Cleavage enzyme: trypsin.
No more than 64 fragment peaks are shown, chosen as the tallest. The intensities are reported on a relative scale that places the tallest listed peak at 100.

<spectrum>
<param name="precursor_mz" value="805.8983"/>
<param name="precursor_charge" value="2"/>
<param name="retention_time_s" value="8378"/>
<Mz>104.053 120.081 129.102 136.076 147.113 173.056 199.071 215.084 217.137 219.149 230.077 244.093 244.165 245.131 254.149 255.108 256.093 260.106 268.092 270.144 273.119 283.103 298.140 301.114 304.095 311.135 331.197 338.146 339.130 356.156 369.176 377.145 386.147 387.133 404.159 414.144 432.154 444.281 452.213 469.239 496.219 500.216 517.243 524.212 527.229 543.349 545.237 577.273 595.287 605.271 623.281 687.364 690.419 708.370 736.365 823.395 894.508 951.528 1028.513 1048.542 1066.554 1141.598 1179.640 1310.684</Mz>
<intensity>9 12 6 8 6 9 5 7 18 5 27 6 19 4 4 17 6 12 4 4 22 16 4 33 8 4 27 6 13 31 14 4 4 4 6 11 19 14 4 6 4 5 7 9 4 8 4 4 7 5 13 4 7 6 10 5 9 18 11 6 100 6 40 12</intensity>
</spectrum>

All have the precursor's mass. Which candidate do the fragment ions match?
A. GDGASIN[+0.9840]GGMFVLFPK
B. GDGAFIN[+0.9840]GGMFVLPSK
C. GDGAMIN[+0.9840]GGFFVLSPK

The answer is GDGAMIN[+0.9840]GGFFVLSPK, option C.

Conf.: near certain
What each peak is: 1066.554 y10; 1179.640 y11; 301.114 b4; 230.077 b3; 331.197 y3; 273.119 a4; 432.154 b5; 244.165 y2; 951.528 y9; 217.137 int(MI-28); 283.103 b4-18; 444.281 y4; 120.081 imm. F; 1310.684 y12; 260.106 int(GAM); 414.144 b5-18; 894.508 y8; 104.053 imm. M; 173.056 b2; 543.349 y5; 690.419 y6; 517.243 a6; 147.113 y1; 1048.542 y10-18; 129.102 y1-18; 404.159 a5; 244.093 int(DGA); 527.229 b6-18; 245.131 int(MI); 377.145 int(N[+0.9840]GGF); 545.237 b6